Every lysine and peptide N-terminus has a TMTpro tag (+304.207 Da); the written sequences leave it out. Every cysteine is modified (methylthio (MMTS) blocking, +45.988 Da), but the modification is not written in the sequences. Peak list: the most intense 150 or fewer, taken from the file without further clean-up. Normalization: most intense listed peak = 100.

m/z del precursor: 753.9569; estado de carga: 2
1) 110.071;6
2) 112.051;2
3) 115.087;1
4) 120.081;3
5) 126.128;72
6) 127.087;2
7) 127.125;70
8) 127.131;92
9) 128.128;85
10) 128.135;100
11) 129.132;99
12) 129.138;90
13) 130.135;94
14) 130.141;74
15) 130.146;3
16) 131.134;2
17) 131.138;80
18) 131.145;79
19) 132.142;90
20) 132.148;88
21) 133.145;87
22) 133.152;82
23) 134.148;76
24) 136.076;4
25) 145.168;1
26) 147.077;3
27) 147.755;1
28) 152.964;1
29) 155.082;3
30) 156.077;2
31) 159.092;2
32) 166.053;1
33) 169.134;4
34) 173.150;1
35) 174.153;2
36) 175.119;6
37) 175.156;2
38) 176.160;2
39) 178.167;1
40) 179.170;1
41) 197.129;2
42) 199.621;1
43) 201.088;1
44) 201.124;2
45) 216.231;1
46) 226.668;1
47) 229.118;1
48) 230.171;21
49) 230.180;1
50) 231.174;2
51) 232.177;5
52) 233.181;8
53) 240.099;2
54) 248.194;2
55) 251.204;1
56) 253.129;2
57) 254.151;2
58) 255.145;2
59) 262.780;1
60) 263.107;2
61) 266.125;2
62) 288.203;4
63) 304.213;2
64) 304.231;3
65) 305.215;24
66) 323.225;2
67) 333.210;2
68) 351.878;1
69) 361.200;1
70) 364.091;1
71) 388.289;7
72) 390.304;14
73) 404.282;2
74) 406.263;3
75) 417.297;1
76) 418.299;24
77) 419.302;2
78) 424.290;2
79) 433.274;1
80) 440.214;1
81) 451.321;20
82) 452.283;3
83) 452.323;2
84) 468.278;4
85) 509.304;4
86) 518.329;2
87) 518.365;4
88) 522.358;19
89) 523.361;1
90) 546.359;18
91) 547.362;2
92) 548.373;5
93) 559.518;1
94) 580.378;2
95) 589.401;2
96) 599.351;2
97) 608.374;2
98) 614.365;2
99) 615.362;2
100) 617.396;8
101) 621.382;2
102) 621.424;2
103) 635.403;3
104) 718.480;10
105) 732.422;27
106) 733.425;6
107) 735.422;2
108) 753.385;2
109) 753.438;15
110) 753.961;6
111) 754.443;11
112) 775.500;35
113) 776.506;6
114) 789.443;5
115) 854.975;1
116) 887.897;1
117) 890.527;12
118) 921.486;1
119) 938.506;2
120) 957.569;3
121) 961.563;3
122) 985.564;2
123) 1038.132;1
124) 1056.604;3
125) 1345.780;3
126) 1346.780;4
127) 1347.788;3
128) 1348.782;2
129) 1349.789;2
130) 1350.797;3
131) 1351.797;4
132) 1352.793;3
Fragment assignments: y1+ +K at 451.321 | y2+ +A at 522.358 | y3+ +V at 621.424 | y4+ +P at 718.480 | y5+ +G at 775.500 | y6+ +N[Deamidated] at 890.527 | y7+ +A at 961.563 | b1+ +L at 418.299 | b2+ +Q at 546.359 | b3+ +A at 617.396 | b4+ +N[Deamidated] at 732.422 | b5+ +G at 789.443 | b7+ +PV at 985.564 | b8+ +A at 1056.604 | a1+ at 390.304 | a2+ at 518.365 | a3+ at 589.401 | a7+ at 957.569 | p++ at 753.961 | internal GP-CO at 127.087 | internal GP at 155.082 | internal PV-CO at 169.134 | internal PV at 197.129 | internal GPV at 254.151 | whole tag at 305.215 | tag reporter at 126.128 | tag reporter at 127.125 | tag reporter at 127.131 | tag reporter at 128.128 | tag reporter at 128.135 | tag reporter at 129.132 | tag reporter at 129.138 | tag reporter at 130.135 | tag reporter at 130.141 | tag reporter at 130.146 | tag reporter at 131.134 | tag reporter at 131.138 | tag reporter at 131.145 | tag reporter at 132.142 | tag reporter at 132.148 | tag reporter at 133.145 | tag reporter at 133.152 | tag reporter at 134.148 | b1+ iso1 at 419.302 | y1+ iso1 at 452.323 | y2+ iso1 at 523.361 | b2+ iso1 at 547.362 | b4+ iso1 at 733.425 | y5+ iso1 at 776.506
First choice: LQAN[Deamidated]GPVAK - high, 99%
Formula: C55[13C]14H117N13[15N]4O19; Calculated monoisotopic mass: 1505.9063 Da; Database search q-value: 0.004; From protein: Nucleolar and coiled-body phosphoprotein 1 (NOLC1, Q14978); Position in protein: 68-76; Protein's organism: Homo sapiens

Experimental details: The sample material stems from Homo sapiens. The sample: strain: LNCaP; material: nuclear lysate. The protease here was trypsin. The measurements used Orbitrap Exploris 480 as the mass spectrometer and HCD for fragmentation.